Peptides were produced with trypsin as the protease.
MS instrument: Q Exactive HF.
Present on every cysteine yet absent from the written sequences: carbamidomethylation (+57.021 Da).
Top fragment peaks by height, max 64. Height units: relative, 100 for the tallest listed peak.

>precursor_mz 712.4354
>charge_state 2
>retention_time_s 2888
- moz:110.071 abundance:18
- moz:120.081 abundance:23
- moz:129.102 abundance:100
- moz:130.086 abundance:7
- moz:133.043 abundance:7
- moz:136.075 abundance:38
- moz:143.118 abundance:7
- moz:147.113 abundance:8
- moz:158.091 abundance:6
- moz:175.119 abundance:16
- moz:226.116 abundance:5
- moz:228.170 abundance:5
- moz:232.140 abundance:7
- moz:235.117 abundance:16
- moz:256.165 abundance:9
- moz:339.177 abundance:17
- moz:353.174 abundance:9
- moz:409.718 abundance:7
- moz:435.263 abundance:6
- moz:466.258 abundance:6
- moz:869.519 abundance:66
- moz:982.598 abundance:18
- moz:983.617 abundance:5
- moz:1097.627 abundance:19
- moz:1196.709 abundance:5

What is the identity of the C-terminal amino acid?
R, arginine.

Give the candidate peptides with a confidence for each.
VKVDLPGIKIEGR 98%

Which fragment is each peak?
| m/z | ion |
|---|---|
| 158.091 | y1-NH3 |
| 175.119 | y1 |
| 228.170 | b2 |
| 232.140 | y2 |
| 435.263 | y8^2+ |
| 869.519 | y8 |
| 982.598 | y9 |
| 1097.627 | y10 |
| 1196.709 | y11 |

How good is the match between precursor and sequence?
We calculate m/z 712.4352, so the error is +0.3 ppm.

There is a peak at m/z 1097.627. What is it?
m/z 1097.627 is labelled y10, which refers to the last 10 residues (DLPGIKIEGR), charge 1+.

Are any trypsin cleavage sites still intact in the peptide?
2 left uncut: after K2 and K9.

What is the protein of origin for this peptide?
Uncharacterized protein (SAMN04488557_0418, A0A1I7MV72, Hyphomicrobium facile), residues 30 to 42 (not unique: other genes encoding it, 1).